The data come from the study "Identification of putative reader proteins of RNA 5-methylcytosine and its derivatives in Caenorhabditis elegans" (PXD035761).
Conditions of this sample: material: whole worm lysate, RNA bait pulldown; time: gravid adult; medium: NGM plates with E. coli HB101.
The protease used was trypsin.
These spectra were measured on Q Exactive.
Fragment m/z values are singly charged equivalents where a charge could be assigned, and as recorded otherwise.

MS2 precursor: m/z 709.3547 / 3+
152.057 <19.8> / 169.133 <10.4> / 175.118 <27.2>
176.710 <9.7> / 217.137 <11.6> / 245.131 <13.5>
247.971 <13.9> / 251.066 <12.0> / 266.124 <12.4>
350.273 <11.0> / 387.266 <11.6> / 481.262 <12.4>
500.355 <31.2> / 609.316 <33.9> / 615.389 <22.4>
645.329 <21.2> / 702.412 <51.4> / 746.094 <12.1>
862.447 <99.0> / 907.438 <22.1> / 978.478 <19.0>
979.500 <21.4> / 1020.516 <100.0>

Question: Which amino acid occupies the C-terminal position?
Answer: Arginine, written R.

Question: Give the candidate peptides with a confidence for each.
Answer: {"IMVHQPSGGAQGTC[Carbamidomethyl]SDIVIR": "almost certain, 99%"}

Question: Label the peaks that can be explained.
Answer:
175.118 → y1
217.137 → a2
245.131 → b2
266.124 → internal-HQ
387.266 → y3
481.262 → b4
500.355 → y4
609.316 → b5
615.389 → y5
702.412 → y6
862.447 → y7
907.438 → b9
978.478 → b10
1020.516 → y9